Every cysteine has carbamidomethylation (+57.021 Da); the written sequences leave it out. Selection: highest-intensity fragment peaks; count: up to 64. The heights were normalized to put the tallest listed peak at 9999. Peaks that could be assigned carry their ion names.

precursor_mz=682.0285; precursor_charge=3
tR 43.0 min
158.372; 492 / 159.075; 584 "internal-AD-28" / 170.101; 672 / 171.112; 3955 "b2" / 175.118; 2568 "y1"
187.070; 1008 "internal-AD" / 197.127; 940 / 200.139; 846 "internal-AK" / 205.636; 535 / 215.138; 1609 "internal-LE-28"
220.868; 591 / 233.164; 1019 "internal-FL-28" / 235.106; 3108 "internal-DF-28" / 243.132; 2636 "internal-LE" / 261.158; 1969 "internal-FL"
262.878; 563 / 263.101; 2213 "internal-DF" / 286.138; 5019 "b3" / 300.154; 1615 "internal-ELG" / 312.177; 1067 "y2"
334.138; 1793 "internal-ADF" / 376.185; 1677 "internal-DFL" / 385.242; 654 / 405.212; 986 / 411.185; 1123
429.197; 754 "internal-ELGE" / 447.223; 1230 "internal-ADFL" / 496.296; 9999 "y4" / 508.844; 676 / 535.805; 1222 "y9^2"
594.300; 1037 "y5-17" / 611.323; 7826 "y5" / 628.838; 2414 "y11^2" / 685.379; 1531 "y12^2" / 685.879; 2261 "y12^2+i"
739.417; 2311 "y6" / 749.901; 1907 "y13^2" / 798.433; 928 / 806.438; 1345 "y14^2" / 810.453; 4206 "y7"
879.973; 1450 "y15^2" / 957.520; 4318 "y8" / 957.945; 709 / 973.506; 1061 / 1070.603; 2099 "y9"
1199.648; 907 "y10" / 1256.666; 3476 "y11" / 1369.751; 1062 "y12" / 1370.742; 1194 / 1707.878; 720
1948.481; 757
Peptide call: VADFLELGELFAKDALHR [99%]
Chemical formula: C94H146N24O27 | Calculated mass: 2043.0789 Da | Backbone bonds with an ion: 15 of 17 | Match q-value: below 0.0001 | Source protein: succinate dehydrogenase (Fjoh_0676, A5FM52) | Residues: 588-605 | Organism: Flavobacterium johnsoniae | Precursor neutral mass: 2043.064 Da | Residues whose order the peaks leave open: V1-A2, A15-L16

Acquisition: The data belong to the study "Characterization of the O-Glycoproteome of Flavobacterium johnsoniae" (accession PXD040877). Source organism: Flavobacterium johnsoniae UW101. Experimental condition: strain: UW101; material: soluble fraction; extract: SDS-PAGE gel bands, trypsin digest. Digestion of the proteins employed trypsin. MS instrument: Orbitrap Fusion Lumos.